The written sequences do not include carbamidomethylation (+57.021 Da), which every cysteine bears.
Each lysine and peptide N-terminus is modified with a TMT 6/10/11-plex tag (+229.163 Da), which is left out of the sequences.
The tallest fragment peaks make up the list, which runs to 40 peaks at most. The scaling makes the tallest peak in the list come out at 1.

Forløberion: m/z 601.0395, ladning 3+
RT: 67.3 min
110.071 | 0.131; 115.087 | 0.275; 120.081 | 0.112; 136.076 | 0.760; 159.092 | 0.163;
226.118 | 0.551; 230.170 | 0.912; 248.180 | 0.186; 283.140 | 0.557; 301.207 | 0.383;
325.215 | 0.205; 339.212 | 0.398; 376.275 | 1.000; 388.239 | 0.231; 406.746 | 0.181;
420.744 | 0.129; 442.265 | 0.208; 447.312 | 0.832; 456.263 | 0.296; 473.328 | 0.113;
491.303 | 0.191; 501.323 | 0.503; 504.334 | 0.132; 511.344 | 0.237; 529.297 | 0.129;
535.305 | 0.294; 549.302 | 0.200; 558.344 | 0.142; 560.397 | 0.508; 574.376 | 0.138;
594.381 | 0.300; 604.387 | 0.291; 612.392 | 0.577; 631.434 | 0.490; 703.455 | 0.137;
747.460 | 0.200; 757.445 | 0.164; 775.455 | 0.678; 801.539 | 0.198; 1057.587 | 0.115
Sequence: APITYPQGLALAK
Certainty: very strong
Monoisotopic mass: 1800.0915 Da
Precursor error: +2.9 ppm
Intensity explained: 64%
Bonds covered: 10 of 12
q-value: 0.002
Source protein: small monomeric GTPase (RAC2, I3KJS3)
Position in protein: 148-160
Peptide ends: one end was not made by the enzyme
Matched peaks:
136.076: Y immonium
226.118: internal-PQ
230.170: whole tag
283.140: internal-PQG
301.207: b1
376.275: y1
447.312: y2
511.344: b3
560.397: y3
594.381: b4-H2O
612.392: b4
631.434: y4
747.460: a5
757.445: b5-H2O
775.455: b5
801.539: y6
1057.587: b8

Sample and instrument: Species: Oreochromis niloticus niloticus. Sample details: fraction: 10. Proteolytic enzyme: trypsin. Instrument: Q Exactive; fragmentation: HCD.